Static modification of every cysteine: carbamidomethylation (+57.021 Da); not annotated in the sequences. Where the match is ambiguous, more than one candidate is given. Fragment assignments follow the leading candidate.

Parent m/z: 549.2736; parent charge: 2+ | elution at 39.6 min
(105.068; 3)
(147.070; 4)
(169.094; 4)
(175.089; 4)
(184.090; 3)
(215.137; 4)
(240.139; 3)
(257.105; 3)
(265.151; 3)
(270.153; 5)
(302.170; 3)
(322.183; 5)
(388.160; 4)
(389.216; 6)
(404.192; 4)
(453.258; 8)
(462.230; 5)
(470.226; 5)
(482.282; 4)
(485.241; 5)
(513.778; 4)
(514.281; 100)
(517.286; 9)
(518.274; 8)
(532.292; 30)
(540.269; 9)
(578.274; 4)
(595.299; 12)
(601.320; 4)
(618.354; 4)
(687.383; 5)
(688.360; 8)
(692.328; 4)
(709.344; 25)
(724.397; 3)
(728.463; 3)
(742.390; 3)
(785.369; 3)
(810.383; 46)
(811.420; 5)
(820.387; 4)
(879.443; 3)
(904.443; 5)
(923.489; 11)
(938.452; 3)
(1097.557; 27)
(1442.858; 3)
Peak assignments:
* 322.183 = y(2)
* 595.299 = y(4)
* 709.344 = y(5)
* 810.383 = y(6)
* 923.489 = y(7)
* 578.274 = y(4)-NH3
* 692.328 = y(5)-NH3
* 485.241 = b(5)-H2O
* 540.269 = precursor-H2O++
* 302.170 = SLT internal
* 388.160 = NCL internal
Proposed peptide: SSLTNCLFR [99%]
PTMs: only the fixed ones
Molecular formula: C46H76N14O15S
Calculated monoisotopic mass: 1096.5335 Da
Precursor error: -0.8 ppm
Bonds covered: 5 of 8
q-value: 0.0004
Stretches of unproven order: C6-L7, F8-R9

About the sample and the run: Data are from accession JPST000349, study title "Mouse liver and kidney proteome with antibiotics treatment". The sample derives from Mus musculus. Recorded for this sample: material: liver. The protease here was trypsin. The experiment used TripleTOF 5600 as its mass spectrometer.